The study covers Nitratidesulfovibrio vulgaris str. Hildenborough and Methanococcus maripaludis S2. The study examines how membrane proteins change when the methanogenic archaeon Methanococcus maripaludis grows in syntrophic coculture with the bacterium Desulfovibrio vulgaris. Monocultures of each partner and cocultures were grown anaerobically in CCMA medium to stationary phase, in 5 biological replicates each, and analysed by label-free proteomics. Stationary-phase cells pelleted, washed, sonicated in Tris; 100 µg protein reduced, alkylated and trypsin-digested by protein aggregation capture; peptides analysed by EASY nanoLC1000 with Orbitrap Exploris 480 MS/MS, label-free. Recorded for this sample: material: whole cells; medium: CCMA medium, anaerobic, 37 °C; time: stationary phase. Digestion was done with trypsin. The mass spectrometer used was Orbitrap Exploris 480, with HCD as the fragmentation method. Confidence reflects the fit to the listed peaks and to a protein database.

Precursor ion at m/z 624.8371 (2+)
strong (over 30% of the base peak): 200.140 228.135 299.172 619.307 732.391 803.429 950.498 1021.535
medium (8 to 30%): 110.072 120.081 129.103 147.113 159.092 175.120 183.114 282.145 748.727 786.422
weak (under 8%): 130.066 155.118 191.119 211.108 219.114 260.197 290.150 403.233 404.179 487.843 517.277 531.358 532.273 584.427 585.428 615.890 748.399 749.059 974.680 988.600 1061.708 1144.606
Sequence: NLAFALSELDR
Assignment confidence: 99%
Molecular formula: C55H89N15O18
Theoretical neutral mass: 1247.6510 Da
Precursor mass error: +6.9 ppm
Explained intensity: 78%
Residues whose order the peaks leave open: N1-L2
Matched peaks:
175.120	y1
290.150	y2
403.233	y3
532.273	y4
619.307	y5
732.391	y6
803.429	y7
950.498	y8
1021.535	y9
228.135	b2
299.172	b3
517.277	b5
211.108	b2-NH3
282.145	b3-NH3
200.140	a2
191.119	AF-CO internal
219.114	AF internal
120.081	Imm-F